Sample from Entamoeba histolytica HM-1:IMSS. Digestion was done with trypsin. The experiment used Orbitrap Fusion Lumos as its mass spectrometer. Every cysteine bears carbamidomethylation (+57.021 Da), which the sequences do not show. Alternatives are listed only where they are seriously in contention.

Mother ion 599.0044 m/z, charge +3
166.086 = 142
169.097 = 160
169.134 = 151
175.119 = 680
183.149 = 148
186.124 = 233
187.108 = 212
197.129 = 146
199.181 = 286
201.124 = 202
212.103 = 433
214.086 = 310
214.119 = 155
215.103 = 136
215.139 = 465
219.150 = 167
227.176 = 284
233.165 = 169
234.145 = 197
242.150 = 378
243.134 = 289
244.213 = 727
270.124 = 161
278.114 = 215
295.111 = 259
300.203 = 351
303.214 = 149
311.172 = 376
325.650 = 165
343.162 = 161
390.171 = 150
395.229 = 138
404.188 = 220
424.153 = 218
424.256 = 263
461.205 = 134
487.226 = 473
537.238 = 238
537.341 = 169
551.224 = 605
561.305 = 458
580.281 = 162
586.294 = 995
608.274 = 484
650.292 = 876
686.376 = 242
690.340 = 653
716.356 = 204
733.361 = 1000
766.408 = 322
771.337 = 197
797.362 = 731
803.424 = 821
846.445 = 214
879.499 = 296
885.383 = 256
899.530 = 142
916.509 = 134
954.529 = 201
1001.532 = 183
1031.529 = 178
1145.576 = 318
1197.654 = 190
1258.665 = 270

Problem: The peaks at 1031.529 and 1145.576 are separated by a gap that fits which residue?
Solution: Observed 114.047, residue mass 114.043, matched to asparagine (N).

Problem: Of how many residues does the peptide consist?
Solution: The peptide is 15 residues long.

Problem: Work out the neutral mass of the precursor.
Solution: Taking the proton mass 1.00728 off the m/z and then multiplying by 3 gives 1793.991 Da.

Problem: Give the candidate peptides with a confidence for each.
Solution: IPNVLLNDILEEEKR
Probability correct: 99%

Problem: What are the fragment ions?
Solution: y1 = 175.12 | a2 = 183.15 | y2 = 303.21 | internal-PNV = 311.17 | internal-LND = 343.16 | b4 = 424.26 | b5 = 537.34 | y4 = 561.31 | y11(2+) = 686.38 | y5 = 690.34 | y6 = 803.42 | b8 = 879.50 | y7 = 916.51 | y8 = 1031.53 | y9 = 1145.58 | y10 = 1258.67
Probable second peptide in the scan: FM[+15.9949]ELAYNLFVM[+15.9949]NDR, 3+, precursor 598.95. Ions: b2 = 295.11 | y3 = 404.19 | b3 = 424.15 | b4 = 537.24 | y4 = 551.22 | b5 = 608.27 | y5 = 650.29 | b6 = 771.34 | y6 = 797.36 | b7 = 885.38